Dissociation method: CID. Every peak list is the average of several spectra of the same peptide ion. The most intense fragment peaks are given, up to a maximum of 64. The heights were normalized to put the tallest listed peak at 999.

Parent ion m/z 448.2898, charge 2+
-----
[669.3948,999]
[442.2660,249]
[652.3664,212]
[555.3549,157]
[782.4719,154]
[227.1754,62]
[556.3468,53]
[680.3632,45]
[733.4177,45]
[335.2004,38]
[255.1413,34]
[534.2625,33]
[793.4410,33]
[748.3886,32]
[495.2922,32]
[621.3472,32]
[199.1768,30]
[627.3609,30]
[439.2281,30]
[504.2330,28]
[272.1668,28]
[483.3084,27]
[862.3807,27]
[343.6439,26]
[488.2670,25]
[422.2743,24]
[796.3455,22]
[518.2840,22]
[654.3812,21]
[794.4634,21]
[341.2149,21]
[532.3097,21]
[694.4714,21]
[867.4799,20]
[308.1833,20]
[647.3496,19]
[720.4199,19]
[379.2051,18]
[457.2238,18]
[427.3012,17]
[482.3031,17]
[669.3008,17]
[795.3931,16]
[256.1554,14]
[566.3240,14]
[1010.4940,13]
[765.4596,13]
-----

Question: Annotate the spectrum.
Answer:
199.18 a_2
227.18 b_2
255.14 y_2-17
272.17 y_2
335.20 y_6^2+
341.21 b_3
442.27 y_4
555.35 y_5
652.37 y_6-17
669.39 y_6
765.46 y_7-17
782.47 y_7

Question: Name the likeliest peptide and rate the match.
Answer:
* LINLGLPR, probability 0.99

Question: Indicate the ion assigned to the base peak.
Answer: m/z 669.3948: y_6, the last 6 residues (NLGLPR), charge 1+.

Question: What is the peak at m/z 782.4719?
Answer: The peak at m/z 782.4719 is y_7: the last 7 residues (INLGLPR), charge 1+.